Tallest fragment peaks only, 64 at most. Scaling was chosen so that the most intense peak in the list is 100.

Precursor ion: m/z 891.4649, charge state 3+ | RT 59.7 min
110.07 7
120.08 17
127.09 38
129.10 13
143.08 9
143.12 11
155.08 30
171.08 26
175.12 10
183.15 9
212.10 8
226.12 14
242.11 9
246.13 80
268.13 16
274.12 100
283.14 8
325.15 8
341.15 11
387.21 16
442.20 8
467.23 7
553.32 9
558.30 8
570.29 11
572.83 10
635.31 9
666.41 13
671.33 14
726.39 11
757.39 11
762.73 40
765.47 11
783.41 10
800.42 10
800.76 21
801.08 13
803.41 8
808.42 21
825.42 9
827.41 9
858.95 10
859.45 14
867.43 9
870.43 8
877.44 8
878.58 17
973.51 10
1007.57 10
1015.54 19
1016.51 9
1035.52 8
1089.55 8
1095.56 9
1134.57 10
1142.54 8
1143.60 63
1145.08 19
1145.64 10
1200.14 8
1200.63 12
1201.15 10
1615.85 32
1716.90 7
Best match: C[+57.0215]IIPNETKTPGAMDHELVLHQLR
Match probability: 90%
Molecular formula: C115H190N34O35S2 | Theoretical neutral mass: 2671.3574 Da | Precursor error: +5.8 ppm | Share of listed intensity explained: 61%
Peak annotations: 110.07 (imm H) | 127.09 (internal PG-28) | 155.08 (internal PG) | 175.12 (y1) | 212.10 (internal PN) | 226.12 (internal PGA) | 246.13 (a2) | 274.12 (b2) | 341.15 (internal PNE) | 387.21 (b3) | 442.20 (internal PNET) | 553.32 (y4) | 570.29 (internal PNETK) | 572.83 (y9^2) | 666.41 (y5) | 671.33 (internal PNETKT) | 762.73 (y20^3) | 765.47 (y6) | 800.42 (y21^3) | 800.76 (y21^3 M+1) | 808.42 (y14^2) | 858.95 (y15^2) | 859.45 (y15^2 M+1) | 973.51 (y17^2) | 1143.60 (y20^2) | 1200.14 (y21^2) | 1615.85 (y14) | 1716.90 (y15)

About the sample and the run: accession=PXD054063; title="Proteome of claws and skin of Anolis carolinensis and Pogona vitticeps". The study's record names Anolis carolinensis and Pogona vitticeps. Recorded for this sample: material: back skin. Proteins were proteolysed with trypsin. Instrument = Orbitrap Exploris 480; fragmentation = HCD.